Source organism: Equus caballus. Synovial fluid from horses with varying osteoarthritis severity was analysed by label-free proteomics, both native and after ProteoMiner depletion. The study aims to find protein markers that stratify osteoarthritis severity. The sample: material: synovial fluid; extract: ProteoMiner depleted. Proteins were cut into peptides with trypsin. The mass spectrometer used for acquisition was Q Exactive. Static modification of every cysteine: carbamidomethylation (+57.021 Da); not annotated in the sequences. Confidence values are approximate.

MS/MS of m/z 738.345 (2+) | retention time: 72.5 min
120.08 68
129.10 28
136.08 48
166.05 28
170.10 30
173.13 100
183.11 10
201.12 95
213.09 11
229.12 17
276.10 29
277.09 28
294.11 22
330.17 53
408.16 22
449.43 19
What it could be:
- SLEYLDLSFNQM(ox), probability 85%
Modified residues: oxidation on M12
Chemical formula: C65H98N14O23S
Calculated monoisotopic mass: 1474.6650 Da
Matched intensity: 85%
Bond coverage: 5 of 11
Residues whose order the peaks leave open: S1-L2, Y4-F9
Interpreted peaks: 173.13 = a2; 201.12 = b2; 120.08 = imm. F; 330.17 = b3; 136.08 = imm. Y; 276.10 = y2-18; 277.09 = y2-17; 166.05 = y1; 294.11 = y2; 408.16 = y3; 229.12 = internal-LD; 183.11 = b2-18